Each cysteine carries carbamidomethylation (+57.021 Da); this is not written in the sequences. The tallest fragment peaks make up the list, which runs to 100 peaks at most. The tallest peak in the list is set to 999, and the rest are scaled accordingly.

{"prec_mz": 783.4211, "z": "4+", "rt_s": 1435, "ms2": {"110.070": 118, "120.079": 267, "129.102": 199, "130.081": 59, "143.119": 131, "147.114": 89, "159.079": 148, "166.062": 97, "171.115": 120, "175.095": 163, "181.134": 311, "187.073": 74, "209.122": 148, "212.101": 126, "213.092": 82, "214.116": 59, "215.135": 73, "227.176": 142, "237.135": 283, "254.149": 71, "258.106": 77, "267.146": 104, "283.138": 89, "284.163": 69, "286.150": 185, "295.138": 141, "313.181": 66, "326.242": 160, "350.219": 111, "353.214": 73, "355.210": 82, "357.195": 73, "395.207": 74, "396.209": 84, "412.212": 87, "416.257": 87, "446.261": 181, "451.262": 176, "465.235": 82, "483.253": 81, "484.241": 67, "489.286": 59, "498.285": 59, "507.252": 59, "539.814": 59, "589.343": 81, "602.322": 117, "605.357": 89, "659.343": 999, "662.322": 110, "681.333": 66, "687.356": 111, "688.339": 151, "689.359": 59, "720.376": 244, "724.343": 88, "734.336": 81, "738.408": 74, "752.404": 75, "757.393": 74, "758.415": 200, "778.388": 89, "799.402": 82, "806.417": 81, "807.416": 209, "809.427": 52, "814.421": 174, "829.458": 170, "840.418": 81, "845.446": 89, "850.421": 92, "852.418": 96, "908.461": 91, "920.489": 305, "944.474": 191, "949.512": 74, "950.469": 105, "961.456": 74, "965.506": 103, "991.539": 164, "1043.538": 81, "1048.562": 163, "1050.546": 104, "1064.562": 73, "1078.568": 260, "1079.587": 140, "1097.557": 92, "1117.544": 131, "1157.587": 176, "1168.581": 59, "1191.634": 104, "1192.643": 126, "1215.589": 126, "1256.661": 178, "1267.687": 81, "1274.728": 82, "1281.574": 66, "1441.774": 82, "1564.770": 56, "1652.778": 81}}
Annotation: 110.07 [H immonium]; 214.12 [VGG internal]; 237.14 [b2]; 258.11 [GEA internal]; 350.22 [b3]; 416.26 [y4]; 451.26 [b4]; 602.32 [y6]; 659.34 [y7]; 687.36 [b13-NH3++]; 752.40 [b14++]; 758.42 [y8]; 806.42 [b7]; 814.42 [y16++]; 829.46 [y9]; 845.45 [b15++]; 944.47 [y10]; 965.51 [y28+++]; 1043.54 [y11]; 1048.56 [y21++]; 1157.59 [y12]; 1256.66 [y13]; 1441.77 [y15]
Candidate sequences:
1) VHLTPEEKTAVNALWGKVNVDAVGGEALGR	secure
Elemental formula: C138H224N40O43
Share of listed intensity explained: 32%
Cleavages seen: 16 of 29
Taxon: Homo sapiens
Residues the ladder does not order: V1-H2, P5-E7, K8-T9, A10-L14, G16-K17, G25-E26, A27-R30

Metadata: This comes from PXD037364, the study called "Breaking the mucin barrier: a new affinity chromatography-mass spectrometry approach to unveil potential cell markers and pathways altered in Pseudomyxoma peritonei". The study covers Homo sapiens and Trypanosoma cruzi cruzi. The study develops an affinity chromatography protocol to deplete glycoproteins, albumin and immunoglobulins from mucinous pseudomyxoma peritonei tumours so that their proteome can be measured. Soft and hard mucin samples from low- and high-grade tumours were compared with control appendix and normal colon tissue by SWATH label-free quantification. Peptides were produced with trypsin as the protease. The measurements were made on TripleTOF 6600.